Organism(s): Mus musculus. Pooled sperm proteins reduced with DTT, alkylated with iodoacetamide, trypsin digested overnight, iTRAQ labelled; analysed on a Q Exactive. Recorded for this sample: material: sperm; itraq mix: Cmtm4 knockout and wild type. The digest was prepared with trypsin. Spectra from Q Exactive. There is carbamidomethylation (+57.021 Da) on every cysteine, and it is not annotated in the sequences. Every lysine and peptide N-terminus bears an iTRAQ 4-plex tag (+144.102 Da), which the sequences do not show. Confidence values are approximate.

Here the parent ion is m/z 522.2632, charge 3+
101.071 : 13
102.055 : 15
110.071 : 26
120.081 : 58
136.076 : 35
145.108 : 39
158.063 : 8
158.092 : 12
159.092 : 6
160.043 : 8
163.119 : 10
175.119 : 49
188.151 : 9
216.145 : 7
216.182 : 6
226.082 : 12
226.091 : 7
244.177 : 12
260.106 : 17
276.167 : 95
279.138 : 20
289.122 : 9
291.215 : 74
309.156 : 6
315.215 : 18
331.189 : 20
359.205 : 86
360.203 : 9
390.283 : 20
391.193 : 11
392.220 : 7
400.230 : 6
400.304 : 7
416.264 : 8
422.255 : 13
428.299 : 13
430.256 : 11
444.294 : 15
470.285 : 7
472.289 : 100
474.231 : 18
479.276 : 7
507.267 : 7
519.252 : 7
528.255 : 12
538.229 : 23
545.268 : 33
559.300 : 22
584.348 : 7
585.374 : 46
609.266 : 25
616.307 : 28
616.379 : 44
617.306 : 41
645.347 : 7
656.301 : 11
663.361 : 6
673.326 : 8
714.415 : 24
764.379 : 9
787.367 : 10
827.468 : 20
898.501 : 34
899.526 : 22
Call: VDILENQAM(ox)DTR (prob. 99%)
Chemical formula: C61[13C]3H109N18[15N]O24S | Calculated monoisotopic mass: 1563.7685 Da | Intensity explained: 46% | Bonds covered: 10 of 11
Identified fragments: 101.07 -> immonium Q; 102.06 -> immonium E; 145.11 -> intact tag; 158.09 -> y_1-NH3+; 175.12 -> y_1+; 216.18 -> a_1+; 244.18 -> b_1+; 276.17 -> y_2+; 359.21 -> b_2+; 391.19 -> y_3+; 444.29 -> a_3+; 472.29 -> b_3+; 474.23 -> y_4-CH4SO+; 538.23 -> y_4+; 545.27 -> y_5-CH4SO+; 585.37 -> b_4+; 609.27 -> y_5+; 673.33 -> y_6-CH4SO+; 714.42 -> b_5+; 787.37 -> y_7-CH4SO+